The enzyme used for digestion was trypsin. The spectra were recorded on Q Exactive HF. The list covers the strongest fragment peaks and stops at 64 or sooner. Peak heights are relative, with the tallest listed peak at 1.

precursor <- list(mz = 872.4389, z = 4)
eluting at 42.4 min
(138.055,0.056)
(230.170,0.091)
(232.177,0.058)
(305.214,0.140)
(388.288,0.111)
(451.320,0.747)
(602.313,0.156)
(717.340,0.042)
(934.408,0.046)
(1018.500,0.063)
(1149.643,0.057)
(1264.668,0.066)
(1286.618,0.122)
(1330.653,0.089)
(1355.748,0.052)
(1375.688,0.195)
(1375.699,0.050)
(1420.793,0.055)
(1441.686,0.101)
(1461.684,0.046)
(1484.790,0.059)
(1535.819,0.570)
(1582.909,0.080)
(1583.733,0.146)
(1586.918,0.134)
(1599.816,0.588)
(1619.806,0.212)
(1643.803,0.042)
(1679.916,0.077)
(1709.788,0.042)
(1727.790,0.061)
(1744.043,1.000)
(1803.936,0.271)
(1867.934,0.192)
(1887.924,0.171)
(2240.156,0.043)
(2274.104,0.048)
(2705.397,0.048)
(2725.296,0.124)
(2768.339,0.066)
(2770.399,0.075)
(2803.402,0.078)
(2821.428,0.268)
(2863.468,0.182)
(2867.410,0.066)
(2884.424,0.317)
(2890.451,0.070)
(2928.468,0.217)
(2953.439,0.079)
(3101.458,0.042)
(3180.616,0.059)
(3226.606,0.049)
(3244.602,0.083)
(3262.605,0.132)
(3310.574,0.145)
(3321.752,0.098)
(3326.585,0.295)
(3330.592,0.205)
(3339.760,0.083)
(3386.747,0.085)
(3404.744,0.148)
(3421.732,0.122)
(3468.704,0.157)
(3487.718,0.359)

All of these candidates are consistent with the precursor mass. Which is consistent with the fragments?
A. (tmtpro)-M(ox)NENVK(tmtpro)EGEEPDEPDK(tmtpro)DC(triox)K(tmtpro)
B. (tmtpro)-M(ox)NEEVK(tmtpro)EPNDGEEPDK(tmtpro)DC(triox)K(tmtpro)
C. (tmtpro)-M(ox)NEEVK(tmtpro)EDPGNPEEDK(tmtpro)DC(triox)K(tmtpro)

Candidate C, (tmtpro)-M(ox)NEEVK(tmtpro)EDPGNPEEDK(tmtpro)DC(triox)K(tmtpro). Ion types: b and y; matched: 6 for A, 10 for B and 12 for C.

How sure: very likely
Ions assigned: 451.320 [y(1)], 1599.816 [b(8)], 1535.819 [b(8)-CH4SO], 1803.936 [b(11)-CH4SO], 2821.428 [b(17)-CH4SO], 1619.806 [y(8)], 1867.934 [b(11)], 1887.924 [y(11)], 602.313 [y(2)], 305.214 [whole tag], 2770.399 [b(16)], 2867.410 [b(17)-H2O], 1264.668 [y(5)], 1018.500 [int(PEEDK(tmtpro)D)], 1484.790 [b(7)], 1149.643 [y(4)], 1420.793 [b(7)-CH4SO], 1355.748 [b(6)], 1375.699 [y(6)-H2O], 2274.104 [b(15)-CH4SO], 717.340 [y(3)]